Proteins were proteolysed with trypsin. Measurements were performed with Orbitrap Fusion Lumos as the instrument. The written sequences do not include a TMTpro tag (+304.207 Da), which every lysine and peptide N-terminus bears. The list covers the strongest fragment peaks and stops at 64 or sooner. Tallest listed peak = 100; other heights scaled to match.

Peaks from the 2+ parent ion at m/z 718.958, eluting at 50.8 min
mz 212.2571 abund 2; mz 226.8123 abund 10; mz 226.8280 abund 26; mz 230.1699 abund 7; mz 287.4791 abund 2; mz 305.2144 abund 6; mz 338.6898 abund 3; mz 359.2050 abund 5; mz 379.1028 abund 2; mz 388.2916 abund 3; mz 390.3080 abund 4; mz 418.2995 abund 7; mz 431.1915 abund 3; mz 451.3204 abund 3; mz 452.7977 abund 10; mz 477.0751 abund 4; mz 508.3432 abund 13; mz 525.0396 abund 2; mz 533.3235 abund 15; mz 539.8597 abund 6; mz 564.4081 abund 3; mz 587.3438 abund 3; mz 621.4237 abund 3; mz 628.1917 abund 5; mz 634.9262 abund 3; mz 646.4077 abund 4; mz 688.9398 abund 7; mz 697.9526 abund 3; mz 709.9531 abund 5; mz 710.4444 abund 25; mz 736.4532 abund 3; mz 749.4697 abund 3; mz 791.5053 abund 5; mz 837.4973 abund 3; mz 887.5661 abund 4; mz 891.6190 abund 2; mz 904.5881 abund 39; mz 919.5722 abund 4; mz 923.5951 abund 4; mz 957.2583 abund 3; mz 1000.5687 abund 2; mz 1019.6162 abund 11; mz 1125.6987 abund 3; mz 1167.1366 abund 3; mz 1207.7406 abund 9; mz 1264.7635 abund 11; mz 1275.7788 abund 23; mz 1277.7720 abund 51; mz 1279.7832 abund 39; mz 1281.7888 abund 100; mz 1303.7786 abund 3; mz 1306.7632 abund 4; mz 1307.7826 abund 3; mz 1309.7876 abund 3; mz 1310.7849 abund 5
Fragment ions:
- 359.2050: y3
- 791.5053: y4
- 904.5881: y5
- 452.7977: y5++
- 1019.6162: y6
- 418.2995: b1
- 533.3235: b2
- 646.4077: b3
- 539.8597: b4++
- 887.5661: y5-NH3
- 390.3080: a1
- 709.9531: precursor-H2O++
- 710.4444: precursor-NH3++
- 305.2144: tag ion
Sequences that fit: {"IDIKPSR": "probable, 85%"}
PTMs: only the fixed ones | Explained intensity: 27% | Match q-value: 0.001 | Measured neutral mass: 1435.901 Da | Order not shown by the fragments: P5-R7